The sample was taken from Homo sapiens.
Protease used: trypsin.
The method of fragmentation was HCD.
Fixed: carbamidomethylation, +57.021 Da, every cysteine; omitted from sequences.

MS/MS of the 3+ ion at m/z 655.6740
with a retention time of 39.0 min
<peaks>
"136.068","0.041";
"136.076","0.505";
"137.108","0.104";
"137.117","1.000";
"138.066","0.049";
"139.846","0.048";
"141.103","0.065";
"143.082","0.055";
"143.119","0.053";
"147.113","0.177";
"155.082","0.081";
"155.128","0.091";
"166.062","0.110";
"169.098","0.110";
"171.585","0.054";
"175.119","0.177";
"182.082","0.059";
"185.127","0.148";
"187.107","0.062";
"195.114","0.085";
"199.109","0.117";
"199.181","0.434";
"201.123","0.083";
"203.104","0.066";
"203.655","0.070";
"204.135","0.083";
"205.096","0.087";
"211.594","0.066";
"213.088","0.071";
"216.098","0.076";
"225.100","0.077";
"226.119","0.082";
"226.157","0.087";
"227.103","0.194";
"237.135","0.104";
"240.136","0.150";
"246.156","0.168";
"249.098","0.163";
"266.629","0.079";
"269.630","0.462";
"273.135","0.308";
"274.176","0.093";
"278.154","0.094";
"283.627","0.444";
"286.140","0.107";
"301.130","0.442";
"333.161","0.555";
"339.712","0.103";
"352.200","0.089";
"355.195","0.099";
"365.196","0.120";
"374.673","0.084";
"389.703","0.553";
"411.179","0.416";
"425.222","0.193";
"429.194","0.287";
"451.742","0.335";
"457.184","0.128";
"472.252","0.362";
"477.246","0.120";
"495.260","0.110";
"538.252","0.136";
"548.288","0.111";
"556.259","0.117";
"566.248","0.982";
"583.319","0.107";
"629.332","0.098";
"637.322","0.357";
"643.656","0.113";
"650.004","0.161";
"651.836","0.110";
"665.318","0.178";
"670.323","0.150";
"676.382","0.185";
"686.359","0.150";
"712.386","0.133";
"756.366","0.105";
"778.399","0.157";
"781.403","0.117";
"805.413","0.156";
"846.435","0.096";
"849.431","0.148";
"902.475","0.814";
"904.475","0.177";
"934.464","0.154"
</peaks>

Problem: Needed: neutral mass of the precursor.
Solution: A neutral mass of 1964.000 Da follows from (m/z − 1.00728) × 3.

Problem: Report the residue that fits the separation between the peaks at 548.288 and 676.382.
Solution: The gap equals 128.094 and corresponds to lysine (K), which has a residue mass of 128.095.

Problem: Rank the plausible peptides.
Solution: HYQHVLAVDPEKAAQMK - 99%

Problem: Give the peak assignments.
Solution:
136.076: imm Y
143.082: internal-AA
147.113: y1
185.127: internal-LA
199.109: internal-PE-CO
213.088: internal-DP
227.103: internal-PE
237.135: internal-HV
273.135: a2
278.154: y2
283.627: b4++
286.140: internal-AVD
301.130: b2
333.161: b5++
355.195: internal-PEK
365.196: internal-QHV
389.703: b6++
411.179: b3-H2O
425.222: b7++
429.194: b3
451.742: y8++
477.246: y4
538.252: a4
548.288: y5
566.248: b4
637.322: a5
650.004: prec-NH3+++
665.318: b5
676.382: y6
778.399: b6
849.431: b7
902.475: y8

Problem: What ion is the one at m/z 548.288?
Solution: The signal at m/z 548.288 corresponds to y5, namely the last 5 residues (AAQMK), charge 1+.

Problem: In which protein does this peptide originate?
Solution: Amyloid beta precursor like protein 2 (APLP2, Q06481), residues 510 to 526.

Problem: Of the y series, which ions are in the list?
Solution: y1, y2, y4, y5, y6 and y8.